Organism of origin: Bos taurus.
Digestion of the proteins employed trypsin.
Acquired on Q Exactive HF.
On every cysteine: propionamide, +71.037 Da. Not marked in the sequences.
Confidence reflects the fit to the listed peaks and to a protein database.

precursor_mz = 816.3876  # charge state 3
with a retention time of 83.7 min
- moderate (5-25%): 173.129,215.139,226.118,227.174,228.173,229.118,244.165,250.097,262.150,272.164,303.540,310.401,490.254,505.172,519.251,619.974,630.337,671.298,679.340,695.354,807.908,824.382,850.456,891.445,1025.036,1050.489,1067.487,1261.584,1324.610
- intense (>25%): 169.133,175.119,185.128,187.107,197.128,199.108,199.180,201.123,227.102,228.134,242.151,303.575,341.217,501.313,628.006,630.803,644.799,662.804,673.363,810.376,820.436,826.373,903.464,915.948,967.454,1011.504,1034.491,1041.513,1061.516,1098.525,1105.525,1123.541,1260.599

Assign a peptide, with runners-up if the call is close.
* LADELHM(ox)PSLPEMM(ox)FGDNVLR | fairly confident
* LADELHM(ox)PSLPEM(ox)MFGDNVLR | doubtful
The site of the modification is ambiguous.

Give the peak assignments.
y1 175.119; y4 501.313; y6 673.363; y7 820.436; y8 967.454; y11 1324.610; y11++ 662.804; b2 185.128; b6 679.340; b7 826.373; b10 1123.541; y8-CH4SO 903.464; y11-CH4SO 1260.599; y11-CH4SO++ 630.803; b10-H2O 1105.525; a3 272.164; prec-H2O+++ 810.376

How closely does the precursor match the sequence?
Theoretical m/z = 816.3850, thus error = +3.2 ppm.